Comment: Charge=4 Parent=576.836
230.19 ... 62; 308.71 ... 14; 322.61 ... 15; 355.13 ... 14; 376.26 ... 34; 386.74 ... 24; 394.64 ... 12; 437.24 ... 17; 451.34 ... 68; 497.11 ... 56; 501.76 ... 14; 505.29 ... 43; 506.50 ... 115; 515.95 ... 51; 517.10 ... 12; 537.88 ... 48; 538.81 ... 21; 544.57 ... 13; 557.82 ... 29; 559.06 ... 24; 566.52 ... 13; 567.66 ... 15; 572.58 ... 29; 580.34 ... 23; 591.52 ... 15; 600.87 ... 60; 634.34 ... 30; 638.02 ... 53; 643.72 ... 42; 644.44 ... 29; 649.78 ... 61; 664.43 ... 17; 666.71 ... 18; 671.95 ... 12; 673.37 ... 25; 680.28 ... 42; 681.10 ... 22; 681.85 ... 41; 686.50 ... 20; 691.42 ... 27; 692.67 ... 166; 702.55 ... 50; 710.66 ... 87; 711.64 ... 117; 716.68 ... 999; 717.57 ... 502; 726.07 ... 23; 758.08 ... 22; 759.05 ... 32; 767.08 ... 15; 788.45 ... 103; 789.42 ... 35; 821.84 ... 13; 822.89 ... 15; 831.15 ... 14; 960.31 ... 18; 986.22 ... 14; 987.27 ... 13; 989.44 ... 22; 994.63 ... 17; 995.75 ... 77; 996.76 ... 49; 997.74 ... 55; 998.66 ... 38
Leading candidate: [TMT6plex]-GK[TMT6plex]QEEEK[TMT6plex]PGEEK[TMT6plex] [very high, 99%]
Formula: C89[13C]16H174N20[15N]4O32
Calculated mass: 2303.3144 Da
Backbone bonds with an ion: 8 of 11
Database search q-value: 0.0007
Species: Homo sapiens
Order taken from the database: G1-K2, Q3-E4
Fragment annotation: 376.26 y1 +K[TMT6plex], 505.29 y2 +E, 634.34 y3 +E, 691.42 y4 +G, 788.45 y5 +P, 702.55 y8 2+ +EEK[TMT6plex], 644.44 b2 +[TMT6plex]-GK[TMT6plex], 580.34 b6 2+, 759.05 b7 2+ +K[TMT6plex], 506.50 b7 3+, 789.42 y5 M+1

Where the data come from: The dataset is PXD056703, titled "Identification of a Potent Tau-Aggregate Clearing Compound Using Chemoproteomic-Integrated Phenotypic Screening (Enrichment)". The sample under study is from Homo sapiens. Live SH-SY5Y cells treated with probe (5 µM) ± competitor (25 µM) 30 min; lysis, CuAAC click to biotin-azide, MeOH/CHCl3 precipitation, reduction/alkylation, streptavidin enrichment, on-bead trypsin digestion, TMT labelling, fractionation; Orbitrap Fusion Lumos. enzyme=trypsin. Fragmentation by CID; spectra measured on Orbitrap Fusion Lumos. Fragments were measured at unit resolution, so match them within 0.5 m/z.